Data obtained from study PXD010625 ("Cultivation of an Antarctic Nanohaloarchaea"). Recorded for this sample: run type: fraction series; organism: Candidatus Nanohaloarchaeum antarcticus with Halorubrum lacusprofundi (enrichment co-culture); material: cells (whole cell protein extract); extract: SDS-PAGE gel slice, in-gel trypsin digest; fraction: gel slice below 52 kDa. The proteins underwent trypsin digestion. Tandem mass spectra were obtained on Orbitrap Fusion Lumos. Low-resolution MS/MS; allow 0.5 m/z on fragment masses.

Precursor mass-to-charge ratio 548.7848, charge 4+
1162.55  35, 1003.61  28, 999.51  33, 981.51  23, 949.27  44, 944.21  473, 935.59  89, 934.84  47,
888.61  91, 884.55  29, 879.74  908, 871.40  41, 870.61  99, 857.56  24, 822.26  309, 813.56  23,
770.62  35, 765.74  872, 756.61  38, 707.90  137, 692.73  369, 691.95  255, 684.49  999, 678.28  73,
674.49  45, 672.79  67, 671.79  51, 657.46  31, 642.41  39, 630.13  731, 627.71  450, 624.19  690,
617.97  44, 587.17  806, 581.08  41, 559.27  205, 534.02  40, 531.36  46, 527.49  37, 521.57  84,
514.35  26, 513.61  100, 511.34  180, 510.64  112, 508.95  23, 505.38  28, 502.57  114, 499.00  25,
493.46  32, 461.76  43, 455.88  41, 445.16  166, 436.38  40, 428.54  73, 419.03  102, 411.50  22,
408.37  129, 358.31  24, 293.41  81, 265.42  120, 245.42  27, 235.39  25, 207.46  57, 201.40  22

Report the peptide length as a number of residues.
Residues: 18.

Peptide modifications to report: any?
No reportable modification.

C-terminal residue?
R (arginine).

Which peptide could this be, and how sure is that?
AAYEDLFEHIDTLFVPRR
Assignment confidence: 0.99

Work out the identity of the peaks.
- y4, 527.49
- y5, 674.49
- y7, 888.61
- y7^2, 445.16
- y8, 1003.61
- y8^2, 502.57
- y9^2, 559.27
- y10^2, 627.71
- y11^2, 691.95
- y12^2, 765.74
- y12^3, 510.64
- y13^2, 822.26
- y14^2, 879.74
- y15^2, 944.21
- y15^3, 630.13
- y16^3, 684.49
- y17^3, 707.90
- y5-17, 657.46
- y7-18 or y14-18^2, 870.61

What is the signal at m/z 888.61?
The ion observed at m/z 888.61 is y7. It represents the last 7 residues (TLFVPRR), charge 1+.

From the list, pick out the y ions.
y4, y5, y7, y8, y9, y10, y11, y12, y13, y14, y15, y16 and y17.

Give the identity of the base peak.
The ion observed at m/z 684.49 is y16^3. It represents the last 16 residues (YEDLFEHIDTLFVPRR), charge 3+.

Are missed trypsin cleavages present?
The enzyme failed to cut after R17, giving a count of 1.